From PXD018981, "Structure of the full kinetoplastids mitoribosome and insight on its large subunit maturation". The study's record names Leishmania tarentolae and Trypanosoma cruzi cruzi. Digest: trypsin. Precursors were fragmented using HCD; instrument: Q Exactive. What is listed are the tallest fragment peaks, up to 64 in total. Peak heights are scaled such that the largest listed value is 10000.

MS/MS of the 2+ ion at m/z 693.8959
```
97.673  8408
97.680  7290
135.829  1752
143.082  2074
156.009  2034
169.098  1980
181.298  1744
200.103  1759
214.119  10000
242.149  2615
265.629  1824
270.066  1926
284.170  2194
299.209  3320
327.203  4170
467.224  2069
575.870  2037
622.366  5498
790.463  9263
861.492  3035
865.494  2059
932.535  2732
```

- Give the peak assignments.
  284.170 = y_2, 622.366 = y_5, 790.463 = y_7, 861.492 = y_8, 932.535 = y_9, 143.082 = b_2, 214.119 = b_3, 327.203 = b_4, 299.209 = a_4, 169.098 = internal AP, 200.103 = internal QA, 242.149 = internal LQ

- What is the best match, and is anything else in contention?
  1) AAALQAAPAPLQHK [high, 99%]

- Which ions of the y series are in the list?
  y2, y5, y7, y8 and y9.

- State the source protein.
  tRNA pseudouridine synthase A, putative (LtaPh_3616500, A0A640KVS2, Leishmania tarentolae), residues 489 to 502.